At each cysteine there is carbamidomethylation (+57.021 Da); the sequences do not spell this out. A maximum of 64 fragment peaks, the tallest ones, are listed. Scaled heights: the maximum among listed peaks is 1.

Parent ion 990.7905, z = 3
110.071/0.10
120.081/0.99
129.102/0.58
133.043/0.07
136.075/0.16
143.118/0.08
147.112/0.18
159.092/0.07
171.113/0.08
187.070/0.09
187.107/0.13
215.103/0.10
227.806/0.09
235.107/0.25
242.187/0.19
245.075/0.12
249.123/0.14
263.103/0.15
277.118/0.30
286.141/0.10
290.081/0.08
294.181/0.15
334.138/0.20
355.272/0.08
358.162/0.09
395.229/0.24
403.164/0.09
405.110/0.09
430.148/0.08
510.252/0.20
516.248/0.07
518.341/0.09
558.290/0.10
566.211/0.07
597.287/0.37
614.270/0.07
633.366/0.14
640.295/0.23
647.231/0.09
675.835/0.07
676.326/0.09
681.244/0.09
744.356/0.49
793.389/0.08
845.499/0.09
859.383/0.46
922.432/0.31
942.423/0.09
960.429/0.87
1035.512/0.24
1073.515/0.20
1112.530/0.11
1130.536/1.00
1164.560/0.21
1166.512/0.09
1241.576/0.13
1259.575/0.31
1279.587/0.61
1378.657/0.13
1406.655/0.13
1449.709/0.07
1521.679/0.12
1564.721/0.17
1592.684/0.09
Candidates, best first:
- LKIYDCELEDVADFEGLTDFSDTFK, 99%
Modifications: only the fixed ones | Molecular formula: C133H196N28O47S | Calculated monoisotopic mass: 2969.3528 Da | Cleavages seen: 23 of 24 | Source protein: Myoferlin (Myof, Q69ZN7) | Protein positions: 1465-1489 | Taxon: Mus musculus
Fragment assignments:
- y10, 1130.536
- immonium F, 120.081
- y8, 960.429
- b10, 1279.587
- y1-H2O, 129.102
- y6, 744.356
- y7, 859.383
- y5, 597.287
- b7, 922.432
- y11, 1259.575
- int FE, 277.118
- int FS, 235.107
- b8, 1035.512
- y3, 395.229
- b10 2+, 640.295
- b9, 1164.560
- y4, 510.252
- y9, 1073.515
- int ADF, 334.138
- b2, 242.187
- y1, 147.112
- b13, 1564.721
- immonium Y, 136.075
- y2, 294.181
- int DF, 263.103
- int TF, 249.123
- b5, 633.366
- int DV-CO, 187.107
- y11-H2O, 1241.576
- y12, 1406.655
- b11, 1378.657
- int ED, 245.075
- y13, 1521.679
- y10-H2O, 1112.530
- int DVA, 286.141
- int DV, 215.103
- int CEL, 403.164
- int DCE, 405.110
- b4, 518.341
- int AD, 187.070
- y8-H2O, 942.423
- int LED, 358.162
- int VA, 171.113
- int CE, 290.081
- int VA-CO, 143.118
- b3, 355.272
- b6, 793.389
- b12, 1449.709
- immonium C(cam), 133.043

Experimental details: Material from Mus musculus was analysed. The study asks how changes in global protein synthesis rates alter protein degradation and dilution rates in mammalian cells. It combines live-cell imaging and modelling with label-free proteomics of mouse fibroblasts (NIH/3T3) and mouse embryonic stem cells (CGR8) treated with cycloheximide or DMSO vehicle. Proteins were subjected to digestion with trypsin. The mass spectrometer used was Orbitrap Exploris 480, with HCD as the fragmentation method.